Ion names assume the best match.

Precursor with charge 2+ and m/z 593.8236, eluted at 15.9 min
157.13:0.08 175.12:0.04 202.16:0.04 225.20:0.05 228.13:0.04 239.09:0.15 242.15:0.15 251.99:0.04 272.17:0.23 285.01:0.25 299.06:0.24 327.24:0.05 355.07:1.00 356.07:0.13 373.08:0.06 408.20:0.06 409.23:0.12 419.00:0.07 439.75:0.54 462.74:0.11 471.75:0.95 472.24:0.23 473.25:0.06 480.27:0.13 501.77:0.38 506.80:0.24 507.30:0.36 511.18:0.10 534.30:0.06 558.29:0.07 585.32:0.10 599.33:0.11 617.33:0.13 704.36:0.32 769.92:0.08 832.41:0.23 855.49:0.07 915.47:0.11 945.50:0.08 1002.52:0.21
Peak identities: 175.12 is y1, 272.17 is y2, 409.23 is y3, 480.27 is y4, 617.33 is y5, 704.36 is y6, 832.41 is y7, 945.50 is y8, 473.25 is y8^2, 1002.52 is y9, 501.77 is y9^2, 242.15 is b3, 915.47 is b9, 408.20 is y7-NH3^2, 157.13 is a2, 585.32 is p-NH3^2
Matches:
1. ALGLQSHAHPR: almost certain
Modified residues: none
Calculated monoisotopic mass: 1185.6367 Da
Error: -3.4 ppm
Explained intensity: 33%
Cleavages seen: 9 of 10
Neutral mass: 1185.633 Da
Cleavage: one end was not made by the enzyme

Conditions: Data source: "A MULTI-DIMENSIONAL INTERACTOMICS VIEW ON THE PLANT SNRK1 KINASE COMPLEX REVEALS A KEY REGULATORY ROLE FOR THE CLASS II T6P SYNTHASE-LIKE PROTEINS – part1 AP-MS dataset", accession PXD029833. In terms of species, the sample is from Arabidopsis thaliana. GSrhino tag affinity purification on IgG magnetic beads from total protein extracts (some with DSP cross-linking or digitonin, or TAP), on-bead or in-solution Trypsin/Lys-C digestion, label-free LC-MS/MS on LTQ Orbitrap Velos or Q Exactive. The proteins underwent trypsin digestion.